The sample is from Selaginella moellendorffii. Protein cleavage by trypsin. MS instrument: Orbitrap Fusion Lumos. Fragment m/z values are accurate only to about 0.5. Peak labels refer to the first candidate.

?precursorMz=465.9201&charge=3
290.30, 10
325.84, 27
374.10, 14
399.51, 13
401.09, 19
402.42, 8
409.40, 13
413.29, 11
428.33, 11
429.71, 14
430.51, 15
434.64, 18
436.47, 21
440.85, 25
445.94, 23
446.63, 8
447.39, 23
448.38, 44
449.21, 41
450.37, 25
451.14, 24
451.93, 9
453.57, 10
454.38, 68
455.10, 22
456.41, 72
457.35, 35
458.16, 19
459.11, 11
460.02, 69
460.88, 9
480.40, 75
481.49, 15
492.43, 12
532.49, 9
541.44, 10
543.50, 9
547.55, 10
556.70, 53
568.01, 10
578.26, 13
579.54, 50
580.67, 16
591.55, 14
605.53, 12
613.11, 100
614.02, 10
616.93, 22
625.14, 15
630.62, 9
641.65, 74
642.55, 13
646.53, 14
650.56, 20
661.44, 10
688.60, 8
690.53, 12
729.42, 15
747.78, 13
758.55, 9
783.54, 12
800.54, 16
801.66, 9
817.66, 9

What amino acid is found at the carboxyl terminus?
Residue: lysine (K).

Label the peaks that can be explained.
613.11 = y10^2+ | 480.40 = y3 | 641.65 = y11^2+ | 460.02 = precursor-H2O^3+ | 556.70 = y9^2+ | 579.54 = y4 | 650.56 = y5 | 580.67 = y4 isotope | 481.49 = y3 isotope | 374.10 = b7^2+ | 492.43 = y8^2+ | 413.29 = b4 | 817.66 = b8

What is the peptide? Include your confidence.
NGIKFGEAVWFK 99%

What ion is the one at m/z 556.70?
For m/z 556.70, the assignment is y9^2+: the last 9 residues (KFGEAVWFK), charge 2+.

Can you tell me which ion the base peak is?
Peak m/z 613.11 -> y10^2+: the last 10 residues (IKFGEAVWFK), charge 2+.